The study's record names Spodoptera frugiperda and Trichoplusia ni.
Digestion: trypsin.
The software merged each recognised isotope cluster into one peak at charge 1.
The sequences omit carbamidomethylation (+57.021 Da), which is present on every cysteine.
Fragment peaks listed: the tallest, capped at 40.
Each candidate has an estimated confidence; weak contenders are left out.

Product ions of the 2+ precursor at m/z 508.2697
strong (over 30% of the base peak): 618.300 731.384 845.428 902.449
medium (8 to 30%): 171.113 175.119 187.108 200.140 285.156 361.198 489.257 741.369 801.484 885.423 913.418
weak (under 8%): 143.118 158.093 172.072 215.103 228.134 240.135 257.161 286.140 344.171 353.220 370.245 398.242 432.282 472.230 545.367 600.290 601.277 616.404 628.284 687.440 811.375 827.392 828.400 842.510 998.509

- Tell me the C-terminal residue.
  R, that is, arginine.

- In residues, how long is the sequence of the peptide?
  8 residues long.

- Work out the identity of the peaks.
  175.12 y(1), 361.20 y(2), 489.26 y(3), 618.30 y(4), 731.38 y(5), 845.43 y(6), 902.45 y(7), 171.11 b(2), 285.16 b(3), 398.24 b(4), 158.09 y(1)-NH3, 344.17 y(2)-NH3, 472.23 y(3)-NH3, 600.29 y(4)-H2O, 601.28 y(4)-NH3, 828.40 y(6)-NH3, 885.42 y(7)-NH3, 143.12 a(2), 257.16 a(3), 370.25 a(4), 172.07 int(GN), 200.14 int(NI-CO), 228.13 int(NI)

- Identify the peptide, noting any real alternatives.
  - LGNIEQWR: very high, 99%

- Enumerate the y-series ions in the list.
  y1, y2, y3, y4, y5, y6 and y7.

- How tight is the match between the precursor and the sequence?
  Referenced to the computed m/z of 508.2696, the error is +0.2 ppm.

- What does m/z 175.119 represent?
  The identity of the m/z 175.119 peak is y(1): the last residue (R), charge 1+.